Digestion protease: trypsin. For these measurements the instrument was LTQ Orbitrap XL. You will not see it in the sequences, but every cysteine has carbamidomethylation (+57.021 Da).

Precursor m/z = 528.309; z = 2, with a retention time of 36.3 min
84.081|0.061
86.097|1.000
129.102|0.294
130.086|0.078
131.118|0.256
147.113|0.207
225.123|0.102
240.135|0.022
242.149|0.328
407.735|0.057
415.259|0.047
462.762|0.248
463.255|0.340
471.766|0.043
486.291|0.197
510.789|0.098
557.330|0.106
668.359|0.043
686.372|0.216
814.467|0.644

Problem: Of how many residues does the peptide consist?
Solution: Length: 9 residues.

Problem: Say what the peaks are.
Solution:
y1 147.113
y4 486.291
y5 557.330
y6 686.372
y7 814.467
y7++ 407.735
y8++ 471.766
b2 242.149
y1-H2O 129.102
y1-NH3 130.086
y6-H2O 668.359
y8-H2O++ 462.762
y8-NH3++ 463.255
b2-NH3 225.123
imm K-NH3 84.081
imm L/I 86.097

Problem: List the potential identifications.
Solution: IQKEAPLEK
Posterior probability: 99%

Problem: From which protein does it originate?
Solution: S-(hydroxymethyl)glutathione dehydrogenase (frmA, Q88MF5), residues 157 to 165.

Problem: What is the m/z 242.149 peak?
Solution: m/z 242.149 corresponds to b2, i.e. the first 2 residues (IQ), charge 1+.

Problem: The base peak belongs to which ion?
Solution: The m/z 86.097 peak is imm L/I, meaning the immonium ion of leucine or isoleucine.